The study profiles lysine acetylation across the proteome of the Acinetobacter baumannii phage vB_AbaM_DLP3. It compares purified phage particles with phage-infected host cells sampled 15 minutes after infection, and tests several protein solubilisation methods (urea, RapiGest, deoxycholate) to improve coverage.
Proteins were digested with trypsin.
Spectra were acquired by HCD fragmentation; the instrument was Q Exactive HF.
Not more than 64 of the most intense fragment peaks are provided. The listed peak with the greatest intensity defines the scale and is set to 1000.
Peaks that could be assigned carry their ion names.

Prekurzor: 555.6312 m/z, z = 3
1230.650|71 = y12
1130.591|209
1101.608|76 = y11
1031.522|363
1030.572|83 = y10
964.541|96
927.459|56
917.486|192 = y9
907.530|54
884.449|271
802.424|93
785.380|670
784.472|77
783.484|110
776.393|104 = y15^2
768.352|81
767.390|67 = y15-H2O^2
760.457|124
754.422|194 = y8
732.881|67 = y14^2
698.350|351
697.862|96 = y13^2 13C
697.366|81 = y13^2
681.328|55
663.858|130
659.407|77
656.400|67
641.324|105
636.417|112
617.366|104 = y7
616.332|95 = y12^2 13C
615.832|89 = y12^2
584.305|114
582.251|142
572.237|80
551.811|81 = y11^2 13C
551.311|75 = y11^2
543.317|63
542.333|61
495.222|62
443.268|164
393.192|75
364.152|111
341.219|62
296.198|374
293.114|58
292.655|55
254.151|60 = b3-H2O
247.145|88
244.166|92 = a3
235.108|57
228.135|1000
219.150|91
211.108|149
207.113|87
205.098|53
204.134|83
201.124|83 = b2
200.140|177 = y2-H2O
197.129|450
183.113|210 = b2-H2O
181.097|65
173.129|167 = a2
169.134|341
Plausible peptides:
1. LSAYEALYHATLGGAK, very likely
PTMs: none
Molecular formula: C76H117N19O23
Theoretical neutral mass: 1663.8570 Da
Precursor error: +8.9 ppm
Bonds covered: 9 of 15
Observed mass: 1663.872 Da
Residues whose order the peaks leave open: A10-K16